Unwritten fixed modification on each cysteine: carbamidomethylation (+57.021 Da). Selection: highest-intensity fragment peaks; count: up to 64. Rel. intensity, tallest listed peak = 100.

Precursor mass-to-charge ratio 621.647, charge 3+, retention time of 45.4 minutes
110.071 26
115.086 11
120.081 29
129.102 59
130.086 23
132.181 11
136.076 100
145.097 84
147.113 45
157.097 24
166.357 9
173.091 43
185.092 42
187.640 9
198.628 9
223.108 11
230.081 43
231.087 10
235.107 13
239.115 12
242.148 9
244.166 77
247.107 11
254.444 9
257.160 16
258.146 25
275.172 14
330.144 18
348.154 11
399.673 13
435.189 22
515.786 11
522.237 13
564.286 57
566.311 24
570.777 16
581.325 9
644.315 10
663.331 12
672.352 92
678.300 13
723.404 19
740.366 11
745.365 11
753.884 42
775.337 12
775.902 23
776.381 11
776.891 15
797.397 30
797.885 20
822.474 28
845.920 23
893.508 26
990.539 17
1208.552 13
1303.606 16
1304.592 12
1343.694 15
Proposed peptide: TAPSYPDTHAVTAYLQK - firm, 99%
Explained intensity: 66%
Bond coverage: 11 of 16
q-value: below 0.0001
From protein: Alsin (Als2, Q920R0)
Residues: 329-345
Protein's organism: Mus musculus
Precursor neutral mass: 1861.919 Da
Fragment assignments: Y immonium (136.076), y12^2 (672.352), a2 (145.097), y1-18 (129.102), y15^3 (564.286), y1 (147.113), b2 (173.091), int. PS (185.092), y13^2 (753.884), y14^2 (797.397), y7 (822.474), y8 (893.508), H immonium (110.071), y2-17 (258.146), y10^2 (566.311), int. PS-28 (157.097), y1-17 (130.086), y15^2 (845.920), y6 (723.404), int. PSY-18 (330.144), y2-18 (257.160), y12 (1343.694), y2 (275.172), int. AY (235.107), int. TH (239.115), y13-17^2 (745.365), int. PSY (348.154), y9^2 (515.786), a3 (242.148)

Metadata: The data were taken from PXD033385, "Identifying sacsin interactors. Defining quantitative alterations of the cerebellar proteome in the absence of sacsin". Species listed for the study: Homo sapiens and Mus musculus. Experimental condition: strain: C57BL/6; material: cerebellum; genotype: wild type; extract: whole tissue lysate (8 M urea); method: Orbitrap Exploris 480. Digestion: trypsin. Precursor fragmentation: HCD.